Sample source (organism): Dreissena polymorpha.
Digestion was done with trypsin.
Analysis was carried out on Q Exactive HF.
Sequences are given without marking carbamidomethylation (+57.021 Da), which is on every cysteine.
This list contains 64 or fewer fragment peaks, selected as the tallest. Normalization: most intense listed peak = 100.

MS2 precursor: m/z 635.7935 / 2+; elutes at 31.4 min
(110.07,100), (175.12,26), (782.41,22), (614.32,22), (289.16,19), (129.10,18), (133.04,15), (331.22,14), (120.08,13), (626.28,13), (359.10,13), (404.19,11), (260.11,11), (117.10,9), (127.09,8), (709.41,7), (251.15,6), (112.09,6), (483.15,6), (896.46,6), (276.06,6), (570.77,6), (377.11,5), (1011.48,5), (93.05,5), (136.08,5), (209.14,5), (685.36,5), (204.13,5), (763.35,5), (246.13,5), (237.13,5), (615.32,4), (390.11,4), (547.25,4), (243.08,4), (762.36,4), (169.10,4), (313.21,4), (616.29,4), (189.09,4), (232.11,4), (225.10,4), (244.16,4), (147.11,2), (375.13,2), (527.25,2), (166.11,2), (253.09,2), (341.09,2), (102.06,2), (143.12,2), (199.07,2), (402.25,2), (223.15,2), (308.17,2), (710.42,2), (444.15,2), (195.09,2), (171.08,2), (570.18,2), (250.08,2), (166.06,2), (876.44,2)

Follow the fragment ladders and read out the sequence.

Since the precursor at m/z 635.7935 has charge 2+, its neutral mass is 1269.572 Da.

y series | from C-terminus | start H2O + H+ (19.018):
y1 175.12: +156.10 = R
y(n) 289.16: +114.04 = possibly N, or G + G
y(n) 404.19: +115.03 = possibly D
y(n) 614.32: +210.13 = possibly L/I + P (order not shown)
y(n) 685.36: +71.04 = A
y(n) 782.41: +97.05 = P
y(n) 896.46: +114.05 = N
y(n) 1011.48: +115.02 = D
Going from the last y ion to the whole peptide (MH+): 259.10 = possibly C(+57.02) + V, or M + Q (order not shown)

b series, N-terminal end first, starting from the mass of a proton (1.007):
b2 260.11: +259.10 = possibly C(+57.02) + V, or M + Q (order not shown)
b3 375.13: +115.02 = D

Together the steps give [gap 259.10]DNPA[gap 210.13][gap 115.03][gap 114.04]R, with each open stretch written as its mass.

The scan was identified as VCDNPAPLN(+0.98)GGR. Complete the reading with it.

259.10: VC(+57.02), 259.099 by calculation
210.13: PL, 210.137 by calculation
115.03: N(+0.98), 115.027 by calculation
114.04: GG, 114.043 by calculation
Peptide mass: 1269.577 Da (calculated).

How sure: 0.99
Peak identities:
* 175.12 = y1
* 289.16 = y3
* 404.19 = y4
* 614.32 = y6
* 685.36 = y7
* 782.41 = y8
* 896.46 = y9
* 1011.48 = y10
* 260.11 = b2
* 375.13 = b3
* 232.11 = a2
* 390.11 = int CDN
* 112.09 = immonium R-NH3
* 133.04 = immonium C(cam)